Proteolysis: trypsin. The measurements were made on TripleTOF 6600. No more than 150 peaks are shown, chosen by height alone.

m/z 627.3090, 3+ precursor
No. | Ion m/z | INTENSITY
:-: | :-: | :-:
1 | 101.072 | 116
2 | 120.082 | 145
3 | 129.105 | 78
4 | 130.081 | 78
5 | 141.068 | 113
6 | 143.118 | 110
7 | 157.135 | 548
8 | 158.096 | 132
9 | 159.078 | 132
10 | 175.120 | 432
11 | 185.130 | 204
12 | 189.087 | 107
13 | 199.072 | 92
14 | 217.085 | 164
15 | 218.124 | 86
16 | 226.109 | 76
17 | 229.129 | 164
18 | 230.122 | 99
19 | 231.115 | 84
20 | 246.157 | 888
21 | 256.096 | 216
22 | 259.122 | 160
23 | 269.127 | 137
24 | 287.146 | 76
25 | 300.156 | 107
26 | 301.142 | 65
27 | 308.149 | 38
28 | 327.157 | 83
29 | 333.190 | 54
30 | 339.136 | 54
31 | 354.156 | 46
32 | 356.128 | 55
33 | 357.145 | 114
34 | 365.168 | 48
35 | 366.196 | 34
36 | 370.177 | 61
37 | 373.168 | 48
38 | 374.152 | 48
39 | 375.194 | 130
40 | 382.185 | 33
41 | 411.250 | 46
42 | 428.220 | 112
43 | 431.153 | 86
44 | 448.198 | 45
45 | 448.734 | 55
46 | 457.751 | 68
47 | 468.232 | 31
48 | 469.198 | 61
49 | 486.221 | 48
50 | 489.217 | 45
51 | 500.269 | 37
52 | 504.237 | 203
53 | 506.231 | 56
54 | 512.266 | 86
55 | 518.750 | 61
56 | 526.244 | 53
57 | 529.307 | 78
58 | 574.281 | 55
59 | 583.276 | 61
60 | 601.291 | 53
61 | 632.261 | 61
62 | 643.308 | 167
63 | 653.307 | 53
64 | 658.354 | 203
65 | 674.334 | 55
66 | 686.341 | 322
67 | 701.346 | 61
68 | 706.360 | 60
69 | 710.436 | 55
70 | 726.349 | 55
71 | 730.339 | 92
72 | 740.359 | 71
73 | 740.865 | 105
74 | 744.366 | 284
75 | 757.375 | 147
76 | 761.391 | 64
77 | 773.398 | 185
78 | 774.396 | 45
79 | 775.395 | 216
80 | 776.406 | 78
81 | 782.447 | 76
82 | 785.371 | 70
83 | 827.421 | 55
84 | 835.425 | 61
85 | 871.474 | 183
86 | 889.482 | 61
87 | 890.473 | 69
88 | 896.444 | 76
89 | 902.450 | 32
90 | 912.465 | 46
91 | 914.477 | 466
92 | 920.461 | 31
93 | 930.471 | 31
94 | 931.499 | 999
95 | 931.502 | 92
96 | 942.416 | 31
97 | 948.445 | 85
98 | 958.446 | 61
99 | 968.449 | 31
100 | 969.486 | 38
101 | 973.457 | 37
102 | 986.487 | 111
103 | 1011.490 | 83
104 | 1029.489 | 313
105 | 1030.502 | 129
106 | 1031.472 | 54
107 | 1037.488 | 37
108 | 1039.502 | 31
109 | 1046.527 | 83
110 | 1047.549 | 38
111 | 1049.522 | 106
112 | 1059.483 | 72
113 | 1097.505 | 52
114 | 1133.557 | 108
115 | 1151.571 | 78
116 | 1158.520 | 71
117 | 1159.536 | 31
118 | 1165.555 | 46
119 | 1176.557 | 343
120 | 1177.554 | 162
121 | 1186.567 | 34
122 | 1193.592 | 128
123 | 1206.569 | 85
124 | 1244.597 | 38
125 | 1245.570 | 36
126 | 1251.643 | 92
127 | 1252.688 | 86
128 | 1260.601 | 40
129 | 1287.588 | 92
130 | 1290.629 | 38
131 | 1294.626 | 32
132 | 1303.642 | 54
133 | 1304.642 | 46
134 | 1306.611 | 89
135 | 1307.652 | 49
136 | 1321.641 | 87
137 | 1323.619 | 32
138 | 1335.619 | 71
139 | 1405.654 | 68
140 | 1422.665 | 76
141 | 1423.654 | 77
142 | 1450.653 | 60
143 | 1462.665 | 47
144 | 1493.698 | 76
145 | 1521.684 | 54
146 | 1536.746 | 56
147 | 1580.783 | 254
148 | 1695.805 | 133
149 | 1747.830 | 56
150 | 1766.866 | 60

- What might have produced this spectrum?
  IADTGTQFDGLTREEAR
Posterior probability: 99%

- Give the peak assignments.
  101.072	immonium Q
120.082	immonium F
141.068	int. TG-H2O
157.135	a2
158.096	y1-NH3
159.078	int. TG
175.120	y1
185.130	b2
229.129	y2-NH3
246.157	y2
300.156	b3
375.194	y3
504.237	y4
643.308	y5-NH3
740.359	y13++
740.865	y13++ M+1
744.366	y6-NH3
761.391	y6
914.477	y8-NH3
931.499	y8
1029.489	y9-NH3
1046.527	y9
1176.557	y10-NH3
1177.554	y10-NH3 M+1
1193.592	y10
1303.642	y11-H2O
1304.642	y11-H2O M+1
1321.641	y11
1405.654	y12-NH3
1580.783	y14
1695.805	y15
1766.866	y16

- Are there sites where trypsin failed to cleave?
  Missed after R13; count 1.

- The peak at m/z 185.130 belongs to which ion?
  The peak at m/z 185.130 belongs to b2, i.e. the first 2 residues (IA), charge 1+.

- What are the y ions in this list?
  y1, y2, y3, y4, y6, y8, y9, y10, y11, y13, y14, y15 and y16.